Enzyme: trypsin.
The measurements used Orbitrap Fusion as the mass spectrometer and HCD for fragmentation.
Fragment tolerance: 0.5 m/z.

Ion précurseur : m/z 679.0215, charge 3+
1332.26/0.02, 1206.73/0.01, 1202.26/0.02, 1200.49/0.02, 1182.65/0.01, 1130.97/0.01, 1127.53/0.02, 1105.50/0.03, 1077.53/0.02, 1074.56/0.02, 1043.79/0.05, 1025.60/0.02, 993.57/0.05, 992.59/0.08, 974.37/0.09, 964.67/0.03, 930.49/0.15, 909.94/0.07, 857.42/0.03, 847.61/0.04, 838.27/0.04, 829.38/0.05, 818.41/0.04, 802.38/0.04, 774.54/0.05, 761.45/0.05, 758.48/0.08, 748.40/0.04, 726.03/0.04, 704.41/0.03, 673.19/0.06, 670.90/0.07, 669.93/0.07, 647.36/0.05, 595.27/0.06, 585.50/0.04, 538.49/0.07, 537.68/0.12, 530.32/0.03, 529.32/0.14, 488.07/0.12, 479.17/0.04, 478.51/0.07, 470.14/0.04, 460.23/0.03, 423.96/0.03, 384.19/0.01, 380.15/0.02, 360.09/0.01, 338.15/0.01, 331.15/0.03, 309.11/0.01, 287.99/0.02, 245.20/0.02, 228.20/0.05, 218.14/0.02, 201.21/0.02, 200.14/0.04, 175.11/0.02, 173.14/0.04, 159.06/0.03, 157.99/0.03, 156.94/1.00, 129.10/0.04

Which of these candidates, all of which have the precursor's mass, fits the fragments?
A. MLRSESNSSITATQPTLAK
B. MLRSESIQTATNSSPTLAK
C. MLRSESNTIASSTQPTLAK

Candidate A: MLRSESNSSITATQPTLAK. For the b and y ions, the match counts are 21 for A, 14 for B and 15 for C.

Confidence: 99%
Explained peaks: 129.10 y1-H2O, 200.14 y2-H2O, 218.14 y2, 245.20 b2, 331.15 y3, 488.07 b4 or b9-H2O 2+, 529.32 y5, 530.32 y5 isotope, 673.19 prec-H2O 3+, 704.41 b6, 758.48 y7, 774.54 y15 2+, 802.38 b15 2+, 818.41 b7, 829.38 y8, 930.49 y9, 974.37 b9-H2O, 992.59 b9, 993.57 b9 isotope, 1043.79 y10, 1105.50 b10